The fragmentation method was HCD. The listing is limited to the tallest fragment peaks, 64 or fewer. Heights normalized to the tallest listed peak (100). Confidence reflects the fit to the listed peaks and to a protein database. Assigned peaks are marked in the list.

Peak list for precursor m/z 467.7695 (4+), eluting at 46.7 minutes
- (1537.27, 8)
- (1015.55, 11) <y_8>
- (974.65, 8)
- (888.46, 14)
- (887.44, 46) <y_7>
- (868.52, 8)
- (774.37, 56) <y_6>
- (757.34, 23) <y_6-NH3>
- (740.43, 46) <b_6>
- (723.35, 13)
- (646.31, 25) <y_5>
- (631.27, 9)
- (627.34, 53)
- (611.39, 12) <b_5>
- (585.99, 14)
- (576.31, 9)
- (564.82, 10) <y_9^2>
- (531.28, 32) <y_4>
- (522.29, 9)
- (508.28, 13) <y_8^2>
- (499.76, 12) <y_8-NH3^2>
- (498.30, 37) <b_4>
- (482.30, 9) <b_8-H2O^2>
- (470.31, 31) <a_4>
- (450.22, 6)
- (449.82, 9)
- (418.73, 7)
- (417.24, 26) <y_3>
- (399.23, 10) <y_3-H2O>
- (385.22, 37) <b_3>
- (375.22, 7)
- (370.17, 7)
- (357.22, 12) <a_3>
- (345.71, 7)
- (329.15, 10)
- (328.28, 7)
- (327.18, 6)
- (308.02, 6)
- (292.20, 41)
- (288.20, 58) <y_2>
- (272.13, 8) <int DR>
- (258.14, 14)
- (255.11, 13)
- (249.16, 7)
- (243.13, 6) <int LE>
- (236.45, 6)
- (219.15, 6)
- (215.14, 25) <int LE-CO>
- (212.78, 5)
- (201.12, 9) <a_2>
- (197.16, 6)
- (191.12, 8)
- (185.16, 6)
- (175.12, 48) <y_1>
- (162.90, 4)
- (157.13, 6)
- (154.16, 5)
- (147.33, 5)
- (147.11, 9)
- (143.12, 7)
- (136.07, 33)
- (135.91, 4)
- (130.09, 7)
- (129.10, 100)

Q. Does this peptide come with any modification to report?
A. No modification to report.

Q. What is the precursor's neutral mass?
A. 1867.049 Da = 4 × (m/z − 1.00728).

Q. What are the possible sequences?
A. {"LDRLLELKLQDNELR": "99%"}

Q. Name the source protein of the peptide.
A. Vasorin (VASN, Q6EMK4), residues 147 to 161.

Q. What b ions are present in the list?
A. b3, b4, b5 and b6.

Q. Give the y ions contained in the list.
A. y1, y2, y3, y4, y5, y6, y7, y8 and y9.

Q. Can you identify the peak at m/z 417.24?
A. The annotation at m/z 417.24 is y_3, which stands for the last 3 residues (ELR), charge 1+.